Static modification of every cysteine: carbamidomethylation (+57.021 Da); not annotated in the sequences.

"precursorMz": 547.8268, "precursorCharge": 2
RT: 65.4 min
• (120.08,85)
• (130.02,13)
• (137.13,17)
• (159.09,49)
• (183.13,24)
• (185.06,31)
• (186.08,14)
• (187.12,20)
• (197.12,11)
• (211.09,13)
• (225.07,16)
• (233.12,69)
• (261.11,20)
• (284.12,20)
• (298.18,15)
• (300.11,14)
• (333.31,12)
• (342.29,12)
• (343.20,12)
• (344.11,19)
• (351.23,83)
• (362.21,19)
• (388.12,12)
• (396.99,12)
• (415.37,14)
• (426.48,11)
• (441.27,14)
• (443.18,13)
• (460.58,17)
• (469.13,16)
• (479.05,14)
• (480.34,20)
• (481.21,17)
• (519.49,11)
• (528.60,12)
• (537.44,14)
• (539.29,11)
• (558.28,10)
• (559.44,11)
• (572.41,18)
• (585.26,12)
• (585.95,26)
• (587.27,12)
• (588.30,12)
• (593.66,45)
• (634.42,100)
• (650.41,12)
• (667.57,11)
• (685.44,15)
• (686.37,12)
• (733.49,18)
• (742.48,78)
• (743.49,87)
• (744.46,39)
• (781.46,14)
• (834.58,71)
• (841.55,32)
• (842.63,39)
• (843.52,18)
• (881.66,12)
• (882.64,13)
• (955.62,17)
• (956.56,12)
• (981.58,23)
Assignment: LFTVPWPVK[Label:13C(6)15N(2)]
Estimated confidence: 0.99
Lower-ranked matches: -
Modifications: a heavy SILAC label on K9; Theoretical neutral mass: 1093.6416 Da; Mass error: -2.3 ppm; Intensity explained: 40%; Species: Homo sapiens; Residues whose order the peaks leave open: V8-K9
Fragment matches: y5 at 634.42 | imm(F) at 120.08 | y3 at 351.23 | y7 at 834.58 | a2 at 233.12 | imm(W) at 159.09 | b7 at 841.55 | y8 at 981.58 | b2 at 261.11 | b3 at 362.21 | y6 at 733.49 | y1-H2O at 137.13 | y4 at 537.44 | y3-H2O at 333.31 | b5 at 558.28

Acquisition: This sample is of Homo sapiens origin. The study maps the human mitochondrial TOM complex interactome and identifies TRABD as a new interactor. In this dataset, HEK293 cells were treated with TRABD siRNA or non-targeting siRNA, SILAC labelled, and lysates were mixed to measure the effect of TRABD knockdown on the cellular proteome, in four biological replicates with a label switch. The sample: strain: HEK293 Flp-In T-REx; material: whole cell lysate; medium: SILAC DMEM high glucose with 10% dialyzed FBS; time: 72 h after siRNA transfection; silac mix: TRABD siRNA versus non-targeting siRNA. The enzyme used for digestion was trypsin. The spectra come from Orbitrap Ascend, and fragmentation was by HCD. Expect fragment mass errors of up to 0.5 m/z.